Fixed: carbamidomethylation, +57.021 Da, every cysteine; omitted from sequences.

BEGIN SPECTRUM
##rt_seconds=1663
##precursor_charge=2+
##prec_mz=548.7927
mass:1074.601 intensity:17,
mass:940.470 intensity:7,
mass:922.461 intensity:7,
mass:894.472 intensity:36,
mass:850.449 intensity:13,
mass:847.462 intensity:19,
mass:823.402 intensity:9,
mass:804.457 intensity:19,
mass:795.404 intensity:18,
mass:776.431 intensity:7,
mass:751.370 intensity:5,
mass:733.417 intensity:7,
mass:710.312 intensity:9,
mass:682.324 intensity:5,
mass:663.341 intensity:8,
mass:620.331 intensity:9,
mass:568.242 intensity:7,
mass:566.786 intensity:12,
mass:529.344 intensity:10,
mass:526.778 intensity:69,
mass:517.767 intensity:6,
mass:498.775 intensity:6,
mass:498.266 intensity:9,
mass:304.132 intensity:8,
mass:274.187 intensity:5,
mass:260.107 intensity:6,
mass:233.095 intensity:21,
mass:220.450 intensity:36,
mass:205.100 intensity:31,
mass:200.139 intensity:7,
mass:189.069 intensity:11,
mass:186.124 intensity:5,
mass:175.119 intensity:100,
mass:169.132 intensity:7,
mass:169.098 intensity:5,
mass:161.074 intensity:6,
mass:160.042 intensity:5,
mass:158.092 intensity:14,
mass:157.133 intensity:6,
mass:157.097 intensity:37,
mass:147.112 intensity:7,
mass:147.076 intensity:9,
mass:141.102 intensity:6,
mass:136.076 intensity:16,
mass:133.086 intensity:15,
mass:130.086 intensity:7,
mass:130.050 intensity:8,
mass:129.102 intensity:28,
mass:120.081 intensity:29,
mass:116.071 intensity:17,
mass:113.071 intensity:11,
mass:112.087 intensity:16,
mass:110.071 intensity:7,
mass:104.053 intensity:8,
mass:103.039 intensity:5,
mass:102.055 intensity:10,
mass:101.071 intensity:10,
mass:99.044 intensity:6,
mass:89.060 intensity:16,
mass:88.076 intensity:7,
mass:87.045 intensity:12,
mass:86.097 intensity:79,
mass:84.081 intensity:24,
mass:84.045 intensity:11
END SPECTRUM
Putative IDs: {"TMAIEAAIVR plus a sodium ion in place of a proton (+21.982 Da), site not determined": 0.90}
Source protein: Cullin-1, putative (PF3D7_0811000, Q8IAU5) | Position in protein: 763-772 | Taxon: Plasmodium falciparum | Neutral mass: 1095.571 Da
Peak assignments:
86.10 → immonium L/I
104.05 → immonium M
112.09 → immonium R-NH3
158.09 → y1-NH3
175.12 → y1
205.10 → a2
233.10 → b2
274.19 → y2
304.13 → b3
498.27 → y9++
529.34 → y5
568.24 → b5
663.34 → y6-NH3
682.32 → a7
710.31 → b7
776.43 → y7-NH3
795.40 → a8
823.40 → b8
847.46 → y8-NH3
894.47 → a9
922.46 → b9

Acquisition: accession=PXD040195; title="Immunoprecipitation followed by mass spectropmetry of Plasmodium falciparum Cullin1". organism=Plasmodium falciparum 3D7. Experimental condition: material: parasite lysate (asexual erythrocytic stages); genotype: PfCullin-1 GFP knock-in; treatment: GFP-Trap immunoprecipitation; time: asynchronous culture; medium: RPMI 1640-albumax with human erythrocytes; extract: GFP-Trap eluate, in-gel tryptic digest. The peptides result from digestion with trypsin. MS instrument: Q Exactive HF | fragmentation: HCD.